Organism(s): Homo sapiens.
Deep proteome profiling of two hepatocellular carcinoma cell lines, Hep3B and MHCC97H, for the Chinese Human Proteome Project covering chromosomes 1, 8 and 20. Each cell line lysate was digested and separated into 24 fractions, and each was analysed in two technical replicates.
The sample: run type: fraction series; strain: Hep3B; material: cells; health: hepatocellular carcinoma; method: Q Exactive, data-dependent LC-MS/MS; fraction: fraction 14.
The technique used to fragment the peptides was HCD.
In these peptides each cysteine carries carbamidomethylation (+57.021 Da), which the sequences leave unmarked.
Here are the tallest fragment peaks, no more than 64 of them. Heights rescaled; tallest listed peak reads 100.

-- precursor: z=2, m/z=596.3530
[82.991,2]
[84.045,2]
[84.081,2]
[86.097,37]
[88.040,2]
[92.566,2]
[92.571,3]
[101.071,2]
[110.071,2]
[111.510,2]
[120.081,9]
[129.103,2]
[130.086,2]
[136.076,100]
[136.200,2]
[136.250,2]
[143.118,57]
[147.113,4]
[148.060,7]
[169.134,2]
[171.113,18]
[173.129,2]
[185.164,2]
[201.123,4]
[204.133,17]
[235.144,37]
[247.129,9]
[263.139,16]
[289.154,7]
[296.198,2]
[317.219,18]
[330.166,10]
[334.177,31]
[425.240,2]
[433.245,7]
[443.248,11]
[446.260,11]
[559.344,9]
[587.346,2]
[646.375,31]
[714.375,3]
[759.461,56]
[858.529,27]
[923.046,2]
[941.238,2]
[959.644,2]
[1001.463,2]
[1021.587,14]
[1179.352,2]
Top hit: GIYVLSLEIGK
Probability: 0.99
Modified residues: none
Calculated monoisotopic mass: 1190.6911 Da
Precursor mass error: +0.3 ppm
Species: Homo sapiens
Neutral mass: 1190.691 Da
Ions assigned:
[82.991,2] = ?
[84.045,2] = imm(E-H2O)
[84.081,2] = imm(K-NH3)
[86.097,37] = imm(L/I)
[88.040,2] = ?
[92.566,2] = ?
[92.571,3] = ?
[101.071,2] = ?
[110.071,2] = ?
[111.510,2] = ?
[120.081,9] = ?
[129.103,2] = y1-H2O
[130.086,2] = y1-NH3
[136.076,100] = imm(Y)
[136.200,2] = ?
[136.250,2] = ?
[143.118,57] = a2
[147.113,4] = y1
[148.060,7] = ?
[169.134,2] = ?
[171.113,18] = b2
[173.129,2] = internal LS-CO
[185.164,2] = ?
[201.123,4] = internal LS
[204.133,17] = y2
[235.144,37] = internal YV-CO
[247.129,9] = ?
[263.139,16] = internal YV
[289.154,7] = ?
[296.198,2] = ?
[317.219,18] = y3
[330.166,10] = internal SLE
[334.177,31] = b3
[425.240,2] = ?
[433.245,7] = b4
[443.248,11] = internal LSLE
[446.260,11] = y4
[559.344,9] = y5
[587.346,2] = prec-H2O²⁺
[646.375,31] = y6
[714.375,3] = ?
[759.461,56] = y7
[858.529,27] = y8
[923.046,2] = ?
[941.238,2] = ?
[959.644,2] = ?
[1001.463,2] = ?
[1021.587,14] = y9
[1179.352,2] = ?